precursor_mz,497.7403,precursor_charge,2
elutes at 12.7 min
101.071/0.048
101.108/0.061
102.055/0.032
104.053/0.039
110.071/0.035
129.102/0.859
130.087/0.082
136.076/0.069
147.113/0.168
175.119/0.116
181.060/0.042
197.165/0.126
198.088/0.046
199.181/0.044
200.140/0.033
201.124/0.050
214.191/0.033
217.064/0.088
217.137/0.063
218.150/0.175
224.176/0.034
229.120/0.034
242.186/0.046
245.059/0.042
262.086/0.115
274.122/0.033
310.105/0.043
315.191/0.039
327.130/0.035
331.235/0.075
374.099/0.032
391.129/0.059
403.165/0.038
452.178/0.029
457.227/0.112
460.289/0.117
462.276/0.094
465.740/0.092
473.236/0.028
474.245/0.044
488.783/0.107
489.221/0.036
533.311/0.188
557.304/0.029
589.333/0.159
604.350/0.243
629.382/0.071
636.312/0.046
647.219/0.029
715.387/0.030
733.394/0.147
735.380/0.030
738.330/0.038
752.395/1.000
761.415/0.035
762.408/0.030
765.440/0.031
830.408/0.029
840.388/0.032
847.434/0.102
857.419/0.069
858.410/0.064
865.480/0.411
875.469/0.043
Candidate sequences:
1) M(ox)NEAAMIAK: 99%
Elemental formula: C40H71N11O14S2
Mass error: +3.7 ppm
Protein: Tetrahydromethanopterin S-methyltransferase subunit A (mtrA, Q6LWZ0)
Protein positions: 204-212
Peak annotations: 147.113 is y1 +K | 218.150 is y2 +A | 331.235 is y3 +I | 462.276 is y4 +M | 533.311 is y5 +A | 604.350 is y6 +A | 733.394 is y7 +E | 847.434 is y8 +N | 262.086 is b2 +M(ox)N | 391.129 is b3 +E | 129.102 is y1-H2O | 130.087 is y1-NH3 | 200.140 is y2-H2O | 201.124 is y2-NH3 | 715.387 is y7-H2O | 830.408 is y8-NH3 | 198.088 is b2-CH4SO | 245.059 is b2-NH3 | 327.130 is b3-CH4SO | 374.099 is b3-NH3 | 647.219 is b6-NH3 | 465.740 is parent-CH4SO++ | 274.122 is int. AAM | 403.165 is int. EAAM | 101.108 is imm(K) | 102.055 is imm(E) | 104.053 is imm(M)

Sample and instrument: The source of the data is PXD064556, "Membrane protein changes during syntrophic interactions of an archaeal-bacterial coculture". The study's record names Nitratidesulfovibrio vulgaris str. Hildenborough and Methanococcus maripaludis S2. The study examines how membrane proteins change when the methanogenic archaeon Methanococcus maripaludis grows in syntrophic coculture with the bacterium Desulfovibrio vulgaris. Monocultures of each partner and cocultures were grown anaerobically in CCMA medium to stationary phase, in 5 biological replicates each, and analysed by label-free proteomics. The sample: treatment: monoculture; material: whole cells; medium: CCMA medium, anaerobic, 37 °C; time: stationary phase. Enzyme: trypsin. Setup: Orbitrap Exploris 480, HCD.